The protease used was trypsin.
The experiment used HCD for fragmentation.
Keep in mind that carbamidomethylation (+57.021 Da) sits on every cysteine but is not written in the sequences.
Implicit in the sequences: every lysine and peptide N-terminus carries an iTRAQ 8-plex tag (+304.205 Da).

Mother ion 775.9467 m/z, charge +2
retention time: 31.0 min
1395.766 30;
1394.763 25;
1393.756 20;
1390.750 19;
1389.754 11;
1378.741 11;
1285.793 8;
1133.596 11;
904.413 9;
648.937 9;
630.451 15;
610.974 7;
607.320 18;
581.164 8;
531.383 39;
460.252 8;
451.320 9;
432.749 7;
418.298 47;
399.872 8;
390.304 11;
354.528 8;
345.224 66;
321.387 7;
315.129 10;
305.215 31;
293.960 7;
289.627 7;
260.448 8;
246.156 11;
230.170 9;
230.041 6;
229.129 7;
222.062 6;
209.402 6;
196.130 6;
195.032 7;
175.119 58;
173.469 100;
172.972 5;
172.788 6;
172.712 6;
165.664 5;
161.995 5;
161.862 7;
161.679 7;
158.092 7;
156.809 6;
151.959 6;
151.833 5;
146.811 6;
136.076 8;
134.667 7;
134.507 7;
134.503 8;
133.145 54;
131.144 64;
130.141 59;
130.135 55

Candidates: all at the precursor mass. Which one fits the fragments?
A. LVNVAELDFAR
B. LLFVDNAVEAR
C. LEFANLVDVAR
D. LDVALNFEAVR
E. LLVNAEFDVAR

Chosen: E (LLVNAEFDVAR). Matched fragment ions of the b and y series: 4 for A, 5 for B, 6 for C, 5 for D and 9 for E.

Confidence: 0.99
Annotated peaks: 175.12 y1; 246.16 y2; 345.22 y3; 460.25 y4; 607.32 y5; 1133.60 y10; 418.30 b1; 531.38 b2; 630.45 b3; 158.09 y1-NH3; 229.13 y2-NH3; 904.41 y8-NH3; 390.30 a1; 315.13 int. NAE; 305.22 cleaved tag